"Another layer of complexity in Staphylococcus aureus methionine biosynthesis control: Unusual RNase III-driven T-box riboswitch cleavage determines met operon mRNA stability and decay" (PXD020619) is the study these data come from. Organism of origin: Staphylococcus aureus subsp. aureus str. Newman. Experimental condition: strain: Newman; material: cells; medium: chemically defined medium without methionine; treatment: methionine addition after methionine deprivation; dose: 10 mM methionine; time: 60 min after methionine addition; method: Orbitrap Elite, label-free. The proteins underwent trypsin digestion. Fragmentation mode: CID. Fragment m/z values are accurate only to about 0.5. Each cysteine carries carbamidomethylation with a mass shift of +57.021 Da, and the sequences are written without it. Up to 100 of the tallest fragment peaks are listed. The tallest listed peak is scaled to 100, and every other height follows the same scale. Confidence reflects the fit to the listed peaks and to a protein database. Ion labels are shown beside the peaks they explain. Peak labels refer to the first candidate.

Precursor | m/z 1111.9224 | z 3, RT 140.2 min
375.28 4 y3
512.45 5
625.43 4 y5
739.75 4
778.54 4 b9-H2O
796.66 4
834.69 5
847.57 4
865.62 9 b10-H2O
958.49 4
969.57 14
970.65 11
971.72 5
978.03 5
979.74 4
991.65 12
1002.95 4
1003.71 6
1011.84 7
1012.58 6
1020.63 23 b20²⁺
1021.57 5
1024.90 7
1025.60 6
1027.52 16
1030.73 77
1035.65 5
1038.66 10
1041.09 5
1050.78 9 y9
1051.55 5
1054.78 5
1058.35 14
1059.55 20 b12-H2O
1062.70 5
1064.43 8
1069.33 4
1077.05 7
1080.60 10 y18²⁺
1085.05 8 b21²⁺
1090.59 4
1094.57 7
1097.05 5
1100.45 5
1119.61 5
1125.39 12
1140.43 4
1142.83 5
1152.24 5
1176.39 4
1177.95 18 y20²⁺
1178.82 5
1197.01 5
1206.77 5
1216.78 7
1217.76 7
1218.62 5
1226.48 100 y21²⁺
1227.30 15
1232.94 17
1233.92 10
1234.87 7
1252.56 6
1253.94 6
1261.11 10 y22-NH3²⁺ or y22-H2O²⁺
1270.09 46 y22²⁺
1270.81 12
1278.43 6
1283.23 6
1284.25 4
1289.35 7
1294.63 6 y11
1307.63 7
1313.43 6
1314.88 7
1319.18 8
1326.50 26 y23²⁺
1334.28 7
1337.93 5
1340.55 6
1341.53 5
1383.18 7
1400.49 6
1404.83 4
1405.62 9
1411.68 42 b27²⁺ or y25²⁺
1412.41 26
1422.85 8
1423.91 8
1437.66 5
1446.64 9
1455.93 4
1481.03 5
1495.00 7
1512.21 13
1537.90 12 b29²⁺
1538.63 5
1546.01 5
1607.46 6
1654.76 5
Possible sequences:
* GSTPGIGLISPPPHHDIYSIEDLAQLIHDLK (prob. 0.99)
Molecular formula: C151H237N39O46
Error: +1.5 ppm
Matched intensity: 35%
Backbone bonds with an ion: 11 of 30
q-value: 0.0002
Protein: Glutamate synthase, large subunit (gltB, A0A0H3KEH4)
Residues: 955-985
Taxon: Staphylococcus aureus
Order not fixed by the main ion series: G1-L8, H14-I20, L23-L26, I27-H28, L30-K31